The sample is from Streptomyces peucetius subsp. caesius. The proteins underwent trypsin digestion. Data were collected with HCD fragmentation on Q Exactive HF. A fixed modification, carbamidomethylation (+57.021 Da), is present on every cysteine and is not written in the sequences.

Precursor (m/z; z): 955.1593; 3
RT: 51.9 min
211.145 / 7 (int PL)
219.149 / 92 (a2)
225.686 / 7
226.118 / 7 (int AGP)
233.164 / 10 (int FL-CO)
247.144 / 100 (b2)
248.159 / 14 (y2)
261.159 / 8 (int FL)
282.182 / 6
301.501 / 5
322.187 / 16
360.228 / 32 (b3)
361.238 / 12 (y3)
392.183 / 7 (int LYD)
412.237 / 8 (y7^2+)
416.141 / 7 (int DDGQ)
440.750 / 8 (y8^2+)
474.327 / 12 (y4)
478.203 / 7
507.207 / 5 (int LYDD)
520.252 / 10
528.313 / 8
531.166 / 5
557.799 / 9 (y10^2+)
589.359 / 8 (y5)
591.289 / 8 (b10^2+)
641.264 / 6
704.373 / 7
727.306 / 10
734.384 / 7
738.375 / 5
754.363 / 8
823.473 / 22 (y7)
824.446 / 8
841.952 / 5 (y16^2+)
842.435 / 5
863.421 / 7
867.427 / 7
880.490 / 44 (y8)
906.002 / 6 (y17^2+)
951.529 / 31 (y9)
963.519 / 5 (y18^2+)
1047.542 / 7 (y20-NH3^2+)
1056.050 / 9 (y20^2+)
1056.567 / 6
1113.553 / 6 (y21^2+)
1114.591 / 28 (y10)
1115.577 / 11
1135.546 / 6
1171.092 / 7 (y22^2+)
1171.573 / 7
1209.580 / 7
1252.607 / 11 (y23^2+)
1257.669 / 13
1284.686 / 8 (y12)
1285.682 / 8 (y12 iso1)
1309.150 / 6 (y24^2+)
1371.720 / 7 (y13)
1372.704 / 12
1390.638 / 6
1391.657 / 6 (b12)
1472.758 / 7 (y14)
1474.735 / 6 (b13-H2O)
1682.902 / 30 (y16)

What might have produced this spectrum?
VFLYDDGQDKPLTSGLYAGPHDIITK
Est. probability: 0.99
Lower-ranked matches: none close

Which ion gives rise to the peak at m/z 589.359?
m/z 589.359 is labelled y5, which refers to the last 5 residues (DIITK), charge 1+.

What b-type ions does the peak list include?
b2, b3, b10 and b12.

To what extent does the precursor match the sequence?
Compared with the calculated m/z (955.1553), the error amounts to +4.2 ppm.

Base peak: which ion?
You are looking at b2 at m/z 247.144, which corresponds to the first 2 residues (VF), charge 1+.